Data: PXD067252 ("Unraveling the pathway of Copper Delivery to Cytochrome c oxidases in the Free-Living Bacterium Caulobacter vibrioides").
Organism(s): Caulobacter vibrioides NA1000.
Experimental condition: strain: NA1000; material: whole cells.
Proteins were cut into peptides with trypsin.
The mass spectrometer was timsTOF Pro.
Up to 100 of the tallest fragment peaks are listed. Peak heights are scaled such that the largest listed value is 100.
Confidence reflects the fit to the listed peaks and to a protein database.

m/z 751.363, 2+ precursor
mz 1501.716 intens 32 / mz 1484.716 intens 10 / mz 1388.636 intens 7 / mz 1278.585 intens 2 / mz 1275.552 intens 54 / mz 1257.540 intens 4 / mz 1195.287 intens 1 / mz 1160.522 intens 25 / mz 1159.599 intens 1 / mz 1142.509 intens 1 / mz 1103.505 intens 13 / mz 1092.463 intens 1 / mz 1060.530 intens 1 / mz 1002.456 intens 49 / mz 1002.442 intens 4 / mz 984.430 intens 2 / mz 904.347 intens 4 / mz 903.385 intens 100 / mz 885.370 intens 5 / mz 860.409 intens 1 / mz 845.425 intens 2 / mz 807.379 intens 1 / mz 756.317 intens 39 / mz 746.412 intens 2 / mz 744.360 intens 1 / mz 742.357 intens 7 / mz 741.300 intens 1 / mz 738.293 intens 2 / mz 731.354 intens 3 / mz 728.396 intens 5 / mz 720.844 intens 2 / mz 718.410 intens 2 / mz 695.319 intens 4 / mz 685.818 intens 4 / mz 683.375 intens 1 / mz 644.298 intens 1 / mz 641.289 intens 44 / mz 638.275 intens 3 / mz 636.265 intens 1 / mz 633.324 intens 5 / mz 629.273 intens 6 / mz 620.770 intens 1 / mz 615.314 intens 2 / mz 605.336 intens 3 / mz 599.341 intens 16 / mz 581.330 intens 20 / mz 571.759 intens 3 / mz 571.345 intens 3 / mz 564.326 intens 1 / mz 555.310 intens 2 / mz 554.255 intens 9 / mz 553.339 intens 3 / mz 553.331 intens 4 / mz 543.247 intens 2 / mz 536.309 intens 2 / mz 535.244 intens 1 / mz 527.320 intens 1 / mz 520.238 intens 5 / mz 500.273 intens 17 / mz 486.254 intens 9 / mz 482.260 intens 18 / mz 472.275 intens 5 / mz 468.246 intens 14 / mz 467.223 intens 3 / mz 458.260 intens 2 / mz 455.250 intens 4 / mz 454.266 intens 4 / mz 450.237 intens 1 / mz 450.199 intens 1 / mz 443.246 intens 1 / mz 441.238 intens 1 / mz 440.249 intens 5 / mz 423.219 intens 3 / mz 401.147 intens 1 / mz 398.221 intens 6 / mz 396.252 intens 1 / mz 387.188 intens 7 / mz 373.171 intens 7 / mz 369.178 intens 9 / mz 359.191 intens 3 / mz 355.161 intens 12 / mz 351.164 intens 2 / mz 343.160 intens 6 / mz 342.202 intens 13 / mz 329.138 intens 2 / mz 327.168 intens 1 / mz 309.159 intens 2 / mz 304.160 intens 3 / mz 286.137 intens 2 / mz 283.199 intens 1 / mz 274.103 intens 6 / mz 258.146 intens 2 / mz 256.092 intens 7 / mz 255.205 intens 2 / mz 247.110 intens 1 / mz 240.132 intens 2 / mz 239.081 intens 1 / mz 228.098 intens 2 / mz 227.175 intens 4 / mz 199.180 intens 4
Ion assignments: [(304.160, "y(2)"), (467.223, "y(3)"), (554.255, "y(4)"), (641.289, "y(5)"), (756.317, "y(6)"), (903.385, "y(7)"), (1002.456, "y(8)"), (1103.505, "y(9)"), (1160.522, "y(10)"), (1275.552, "y(11)"), (638.275, "y(11)^2"), (1388.636, "y(12)"), (227.175, "b(2)"), (342.202, "b(3)"), (500.273, "b(5)"), (599.341, "b(6)"), (746.412, "b(7)"), (450.199, "y(3)-NH3"), (885.370, "y(7)-H2O"), (543.247, "y(9)-H2O^2"), (1142.509, "y(10)-H2O"), (571.759, "y(10)-H2O^2"), (1257.540, "y(11)-H2O"), (629.273, "y(11)-H2O^2"), (685.818, "y(12)-H2O^2"), (482.260, "b(5)-H2O"), (581.330, "b(6)-H2O"), (728.396, "b(7)-H2O"), (199.180, "a(2)"), (472.275, "a(5)"), (571.345, "a(6)"), (718.410, "a(7)"), (742.357, "p-H2O^2"), (1501.716, "p"), (256.092, "int. DGT-H2O"), (258.146, "int. GTV"), (274.103, "int. DGT"), (373.171, "int. DGTV"), (387.188, "int. IDGT")]
Peptide: LIDGTVFDSSYER - secure
Modified residues: none
Calculated mass: 1500.7096 Da
Intensity explained: 76%
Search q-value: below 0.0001
From protein: Peptidyl-prolyl cis-trans isomerase (CCNA_03751, A0A0H3CFU0)
Location: 87-99
Organism: Caulobacter vibrioides
Measured neutral mass: 1500.711 Da